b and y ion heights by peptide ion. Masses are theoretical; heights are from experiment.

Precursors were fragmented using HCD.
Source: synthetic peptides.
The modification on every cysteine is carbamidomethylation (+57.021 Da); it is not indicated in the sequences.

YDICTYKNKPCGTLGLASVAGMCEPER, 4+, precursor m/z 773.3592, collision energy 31
175.119, 13% (y1);
279.098, 8% (b2);
345.647, 5% (y5^2+);
392.182, 3% (b3);
401.214, 28% (y3);
411.168, 7% (y6^2+);
475.197, 7% (y8^2+);
530.257, 18% (y4);
552.212, 3% (b4);
591.276, 2% (b15^3+);
653.260, 2% (b5);
681.661, 6% (b18^3+);
690.288, 47% (y5);
738.362, 2% (b20^3+);
745.361, 3% (y14^2+);
816.323, 2% (b6);
821.328, 20% (y6);
878.349, 100% (y7);
886.411, 26% (b15^2+);
900.418, 2% (y24^3+);
942.953, 14% (b16^2+);
949.387, 63% (y8);
978.471, 13% (b17^2+);
1021.987, 12% (b18^2+);
1048.455, 3% (y9);
1135.487, 6% (y10)

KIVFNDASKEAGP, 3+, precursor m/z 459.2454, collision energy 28
116.071, 100% (y1);
173.092, 30% (y2);
242.186, 8% (b2);
244.129, 4% (y3);
294.653, 3% (y6^2+);
301.687, 4% (b5^2+);
330.172, 3% (y7^2+);
341.255, 28% (b3);
359.200, 9% (b6^2+);
373.172, 5% (y4);
387.685, 2% (y8^2+);
488.323, 18% (b4);
501.267, 16% (y5);
566.803, 3% (b10^2+);
588.299, 89% (y6);
602.366, 4% (b5);
630.833, 15% (b12^2+);
659.336, 17% (y7);
717.393, 60% (b6);
774.363, 9% (y8);
788.430, 5% (b7);
875.462, 5% (b8)

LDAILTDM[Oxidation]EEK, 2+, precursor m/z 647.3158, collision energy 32
147.113, 3% (y1);
229.118, 77% (b2);
276.155, 5% (y2);
300.155, 100% (b3);
384.658, 1% (y6^2+);
405.198, 3% (y3);
413.239, 15% (b4);
441.200, 2% (y7^2+);
497.742, 1% (y8^2+);
526.324, 1% (b5);
552.233, 9% (y4);
627.371, 1% (b6);
667.260, 9% (y5);
768.308, 31% (y6);
881.392, 42% (y7);
994.476, 8% (y8);
1065.513, 8% (y9);
1180.540, 5% (y10)

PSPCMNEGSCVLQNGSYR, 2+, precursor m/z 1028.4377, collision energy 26
175.119, 3% (y1);
482.236, 14% (y4);
596.279, 5% (y5);
687.259, 4% (b6);
724.337, 5% (y6);
816.302, 5% (b7);
837.421, 3% (y7);
936.395, 100% (y16^2+);
979.911, 10% (y17^2+);
1240.574, 11% (y11);
1460.597, 4% (b13);
1483.659, 4% (y13)

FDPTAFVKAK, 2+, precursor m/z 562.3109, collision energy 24
147.113, 1% (y1);
218.150, 1% (y2);
263.103, 13% (b2);
346.245, 1% (y3);
360.155, 1% (b3);
431.263, 100% (y8^2+);
445.313, 1% (y4);
461.203, 1% (b4);
488.777, 6% (y9^2+);
532.240, 1% (b5);
592.382, 4% (y5);
663.419, 5% (y6);
679.309, 1% (b6);
764.466, 3% (y7);
778.377, 1% (b7);
861.519, 22% (y8);
976.546, 1% (y9);
977.509, 1% (b9)

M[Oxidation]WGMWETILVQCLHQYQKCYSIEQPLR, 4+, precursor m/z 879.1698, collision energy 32
175.119, 33% (y1);
334.122, 99% (b2);
385.256, 35% (y3);
391.143, 100% (b3);
513.314, 38% (y4);
522.184, 21% (b4);
642.357, 45% (y5);
647.335, 9% (y10^2+);
708.263, 10% (b5);
711.364, 5% (y11^2+);
755.441, 27% (y6);
821.747, 7% (y19^3+);
837.306, 8% (b6);
842.473, 60% (y7);
856.925, 9% (y13^2+);
859.442, 10% (y20^3+);
893.124, 6% (y21^3+);
925.454, 29% (y14^2+);
938.354, 6% (b7);
981.996, 10% (y15^2+);
1005.536, 37% (y8);
1126.041, 26% (y17^2+);
1165.567, 34% (y9);
1175.575, 36% (y18^2+);
1232.117, 38% (y19^2+);
1288.659, 10% (y20^2+);
1293.662, 12% (y10);
1339.183, 9% (y21^2+);
1421.721, 8% (y11)

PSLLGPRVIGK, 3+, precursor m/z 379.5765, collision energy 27
147.113, 10% (y1);
159.113, 1% (y3^2+);
185.092, 13% (b2);
204.134, 11% (y2);
298.176, 7% (b3);
317.218, 3% (y3);
335.224, 1% (y6^2+);
361.221, 3% (b7^2+);
363.735, 17% (y7^2+);
410.756, 6% (b8^2+);
411.260, 6% (b4);
420.277, 31% (y8^2+);
467.298, 3% (b9^2+);
476.819, 36% (y9^2+);
495.808, 5% (b10^2+);
520.335, 100% (y10^2+);
669.441, 5% (y6);
726.462, 18% (y7);
820.504, 2% (b8);
839.546, 11% (y8)

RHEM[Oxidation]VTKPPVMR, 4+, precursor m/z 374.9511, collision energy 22
147.587, 10% (b2^2+);
175.119, 14% (y1);
212.109, 19% (b3^2+);
251.644, 10% (y4^2+);
285.626, 30% (b4^2+);
294.167, 41% (b2);
300.170, 100% (y5^2+);
306.159, 25% (y2);
332.508, 58% (b8^3+);
335.160, 13% (b5^2+);
364.218, 10% (y6^2+);
364.859, 14% (b9^3+);
385.684, 12% (b6^2+);
397.882, 3% (b10^3+);
401.879, 9% (y10^3+);
405.228, 23% (y3);
414.742, 15% (y7^2+);
423.210, 12% (b3);
449.732, 11% (b7^2+);
464.276, 23% (y8^2+);
498.258, 5% (b8^2+);
502.281, 93% (y4);
537.794, 16% (y9^2+);
570.245, 12% (b4);
596.319, 4% (b10^2+);
599.333, 41% (y5);
602.315, 5% (y10^2+);
669.314, 13% (b5);
770.361, 21% (b6);
828.476, 3% (y7)